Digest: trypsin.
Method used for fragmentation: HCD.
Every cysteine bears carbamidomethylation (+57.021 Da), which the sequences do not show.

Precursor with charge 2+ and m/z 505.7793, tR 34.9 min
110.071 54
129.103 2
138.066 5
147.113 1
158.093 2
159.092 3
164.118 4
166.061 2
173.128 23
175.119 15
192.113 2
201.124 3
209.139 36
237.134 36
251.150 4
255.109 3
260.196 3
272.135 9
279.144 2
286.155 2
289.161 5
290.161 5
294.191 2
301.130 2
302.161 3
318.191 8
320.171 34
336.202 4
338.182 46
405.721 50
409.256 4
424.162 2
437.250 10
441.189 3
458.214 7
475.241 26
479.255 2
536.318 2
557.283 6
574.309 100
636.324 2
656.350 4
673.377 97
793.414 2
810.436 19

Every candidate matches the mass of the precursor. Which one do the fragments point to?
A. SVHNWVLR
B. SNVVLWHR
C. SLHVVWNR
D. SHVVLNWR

Choose C, SLHVVWNR. b and y ion matches: 1 for A, 1 for B, 11 for C and 3 for D.

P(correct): 0.99
Fragment annotation: 574.309 (y4) | 673.377 (y5) | 110.071 (immonium H) | 405.721 (y6++) | 338.182 (b3) | 237.134 (HV internal) | 209.139 (HV-CO internal) | 320.171 (b3-H2O) | 475.241 (y3) | 173.128 (a2) | 810.436 (y6) | 175.119 (y1) | 437.250 (b4) | 272.135 (y2-NH3) | 458.214 (y3-NH3) | 557.283 (y4-NH3) | 289.161 (y2) | 656.350 (y5-NH3) | 251.150 (LH internal) | 336.202 (HVV internal) | 409.256 (a4) | 159.092 (immonium W) | 201.124 (b2) | 158.093 (y1-NH3) | 286.155 (VW internal) | 536.318 (b5) | 301.130 (WN internal) | 279.144 (y4-NH3++) | 793.414 (y6-NH3)